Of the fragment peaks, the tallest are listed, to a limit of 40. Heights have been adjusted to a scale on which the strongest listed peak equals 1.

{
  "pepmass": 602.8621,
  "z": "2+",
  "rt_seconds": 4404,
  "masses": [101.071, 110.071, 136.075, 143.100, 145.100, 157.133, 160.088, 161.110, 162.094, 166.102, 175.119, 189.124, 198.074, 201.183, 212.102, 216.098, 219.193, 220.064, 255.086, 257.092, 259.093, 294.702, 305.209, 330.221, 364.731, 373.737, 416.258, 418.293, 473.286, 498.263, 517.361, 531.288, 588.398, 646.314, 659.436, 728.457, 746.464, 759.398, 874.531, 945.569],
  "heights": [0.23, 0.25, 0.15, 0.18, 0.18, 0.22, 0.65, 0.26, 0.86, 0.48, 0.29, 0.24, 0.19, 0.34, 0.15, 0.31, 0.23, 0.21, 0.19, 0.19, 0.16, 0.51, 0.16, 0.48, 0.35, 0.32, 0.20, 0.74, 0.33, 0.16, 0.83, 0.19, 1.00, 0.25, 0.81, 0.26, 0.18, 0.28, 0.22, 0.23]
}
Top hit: (itraq8)-LVAASQAALG
Posterior probability: 99%
Next best: none close
Mods: an iTRAQ 8-plex tag on the N-terminus | Error: -2.8 ppm | Source protein: Albumin (ALB, P02768) | Position in protein: 599-608 | Precursor neutral mass: 1203.710 Da | Termini: one end was not made by the enzyme
Fragment annotation: 101.071 is imm(Q), 189.124 is y2, 305.209 is whole tag, 418.293 is b1, 517.361 is b2, 588.398 is b3, 659.436 is b4, 728.457 is b5-H2O, 746.464 is b5, 874.531 is b6, 945.569 is b7

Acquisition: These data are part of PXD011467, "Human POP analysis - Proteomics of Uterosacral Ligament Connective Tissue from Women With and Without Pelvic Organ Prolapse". The specimen is from Homo sapiens. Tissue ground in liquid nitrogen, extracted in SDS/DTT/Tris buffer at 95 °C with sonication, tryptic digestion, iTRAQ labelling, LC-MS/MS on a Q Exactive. The sample: material: uterosacral ligament connective tissue. The digesting enzyme was trypsin. Analysis was carried out on Q Exactive.